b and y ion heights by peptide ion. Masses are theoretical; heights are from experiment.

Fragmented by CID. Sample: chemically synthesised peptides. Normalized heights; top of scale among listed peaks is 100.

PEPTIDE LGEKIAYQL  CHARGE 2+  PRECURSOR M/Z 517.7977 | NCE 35
-----
452.250(100.0) b8++
775.435(23.0) b7
612.372(21.0) b6
423.224(16.0) y3
903.493(14.0) b8
260.160(7.0) y2
494.261(7.0) y4
541.334(5.0) b5
428.250(3.0) b4
921.504(3.0) y8
171.113(2.0) b2
300.155(2.0) b3
388.221(2.0) b7++
461.256(2.0) y8++
607.345(2.0) y5
735.440(2.0) y6
864.483(2.0) y7
-----

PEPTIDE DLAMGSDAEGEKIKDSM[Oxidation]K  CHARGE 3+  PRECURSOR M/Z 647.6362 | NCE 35
-----
856.895(100.0) y16++
755.856(84.0) y14++
821.377(73.0) y15++
300.155(13.0) b3
229.118(11.0) b2
626.316(9.0) y11++
727.346(9.0) y13++
780.864(5.0) b15++
683.830(4.0) y12++
431.196(3.0) b4
381.180(2.0) y3
526.276(2.0) y9++
-----

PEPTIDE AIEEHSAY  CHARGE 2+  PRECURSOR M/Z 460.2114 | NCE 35
-----
182.081(100.0) y1
738.342(29.6) b7
606.252(27.8) y5
735.294(20.4) y6
477.209(13.0) y4
443.214(7.4) b4
185.128(5.6) b2
424.693(5.6) y7++
253.118(3.7) y2
369.674(3.7) b7++
340.150(1.9) y3
-----

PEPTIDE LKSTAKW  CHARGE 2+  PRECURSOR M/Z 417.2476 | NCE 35
-----
592.309(100.0) y5
242.186(25.0) b2
629.398(25.0) b6
360.706(18.0) y6++
205.097(13.0) y1
505.277(7.0) y4
501.303(5.0) b5
329.218(3.0) b3
333.192(3.0) y2
404.229(3.0) y3
720.404(3.0) y6
-----

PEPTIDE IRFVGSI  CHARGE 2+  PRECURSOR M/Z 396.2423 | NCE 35
-----
660.383(100.0) b6
516.329(65.2) b4
573.351(30.4) b5
132.102(28.3) y1
276.155(26.1) y3
219.134(19.6) y2
375.224(19.6) y4
522.292(17.4) y5
270.192(15.2) b2
330.695(15.2) b6++
258.668(10.9) b4++
678.393(10.9) y6
339.700(6.5) y6++
417.261(6.5) b3
-----